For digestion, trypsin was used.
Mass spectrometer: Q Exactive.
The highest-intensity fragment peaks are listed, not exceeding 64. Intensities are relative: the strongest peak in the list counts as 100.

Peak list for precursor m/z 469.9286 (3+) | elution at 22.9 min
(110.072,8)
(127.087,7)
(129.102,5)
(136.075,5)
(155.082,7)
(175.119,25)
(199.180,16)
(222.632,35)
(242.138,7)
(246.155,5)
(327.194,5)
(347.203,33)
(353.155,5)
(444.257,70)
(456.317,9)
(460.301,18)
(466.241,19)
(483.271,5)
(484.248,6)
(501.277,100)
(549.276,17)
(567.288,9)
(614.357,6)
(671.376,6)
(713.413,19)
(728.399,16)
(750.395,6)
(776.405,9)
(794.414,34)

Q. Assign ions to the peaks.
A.
- Imm-H, 110.072
- int GP-28, 127.087
- int GP, 155.082
- y1, 175.119
- y4^2, 222.632
- y5-18^2, 242.138
- y2, 246.155
- y7-18^2, 327.194
- y3, 347.203
- b4, 353.155
- y4, 444.257
- b5, 466.241
- y5-18, 483.271
- y5-17, 484.248
- y5, 501.277
- b6-18, 549.276
- b6, 567.288
- y6, 614.357
- y7, 671.376
- y8, 728.399
- b9-18, 776.405
- b9, 794.414

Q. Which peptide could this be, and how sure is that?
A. TGGHLTIGGLGPTAR
Est. probability: 0.99